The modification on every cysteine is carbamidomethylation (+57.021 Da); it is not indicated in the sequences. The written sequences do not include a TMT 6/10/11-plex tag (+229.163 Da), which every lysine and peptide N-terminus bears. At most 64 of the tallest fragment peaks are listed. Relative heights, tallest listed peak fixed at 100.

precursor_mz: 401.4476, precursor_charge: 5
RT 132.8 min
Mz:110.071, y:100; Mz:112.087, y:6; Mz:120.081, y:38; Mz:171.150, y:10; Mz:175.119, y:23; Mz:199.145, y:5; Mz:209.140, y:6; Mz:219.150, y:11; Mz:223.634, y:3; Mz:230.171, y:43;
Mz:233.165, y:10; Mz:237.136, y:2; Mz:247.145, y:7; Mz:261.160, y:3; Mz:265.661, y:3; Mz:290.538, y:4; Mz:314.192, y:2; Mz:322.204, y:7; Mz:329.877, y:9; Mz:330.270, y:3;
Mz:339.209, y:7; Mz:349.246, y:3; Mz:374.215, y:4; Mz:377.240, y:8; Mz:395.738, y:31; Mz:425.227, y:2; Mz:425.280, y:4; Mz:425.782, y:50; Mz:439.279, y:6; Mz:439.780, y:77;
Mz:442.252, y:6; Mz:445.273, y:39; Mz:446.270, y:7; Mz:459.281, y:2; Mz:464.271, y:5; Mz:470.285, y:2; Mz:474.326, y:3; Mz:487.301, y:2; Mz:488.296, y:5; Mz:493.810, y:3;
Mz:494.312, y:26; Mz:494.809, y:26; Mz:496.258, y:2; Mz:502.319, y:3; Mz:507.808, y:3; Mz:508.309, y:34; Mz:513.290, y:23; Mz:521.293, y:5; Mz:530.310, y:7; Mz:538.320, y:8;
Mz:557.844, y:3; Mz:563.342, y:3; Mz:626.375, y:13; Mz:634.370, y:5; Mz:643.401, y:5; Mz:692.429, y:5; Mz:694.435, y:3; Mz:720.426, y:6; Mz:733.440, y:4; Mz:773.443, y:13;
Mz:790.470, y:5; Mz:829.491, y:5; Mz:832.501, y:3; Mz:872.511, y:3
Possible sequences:
1) FSGKHVVFIAQRR	high, 99%
Modified residues: only the fixed ones; Chemical formula: C87[13C]8H153N25[15N]2O20; Error: +1.1 ppm; Explained intensity: 76%; Cleavages seen: 11 of 12; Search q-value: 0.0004; Protein's organism: Mus musculus; Measured neutral mass: 2002.202 Da
Fragment matches:
* 110.071 = immonium H
* 439.780 = b4++
* 230.171 = intact tag
* 445.273 = y7++
* 120.081 = immonium F
* 508.309 = b5++
* 395.738 = y6++
* 494.809 = y8++
* 513.290 = y4-NH3
* 175.119 = y1
* 626.375 = y5-NH3
* 773.443 = y6-NH3
* 219.150 = int VF-CO
* 171.150 = int VV-CO
* 233.165 = int FI-CO
* 377.240 = b1
* 247.145 = int VF
* 339.209 = b5+++
* 322.204 = y5++
* 112.087 = immonium R-NH3
* 209.140 = int HV-CO
* 442.252 = y3-NH3
* 464.271 = b2
* 521.293 = b3
* 199.145 = int VV
* 643.401 = y5
* 790.470 = y6
* 563.342 = y9++
* 872.511 = y7-NH3
* 349.246 = a1
* 261.160 = int FI
* 502.319 = int SGK
* 557.844 = b6++
* 265.661 = y4++
* 237.136 = int HV
* 314.192 = y2-NH3
* 459.281 = y3

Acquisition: Sample origin: Mus musculus. Cleaved with trypsin. Spectra from LTQ Orbitrap Elite, fragmentation method HCD.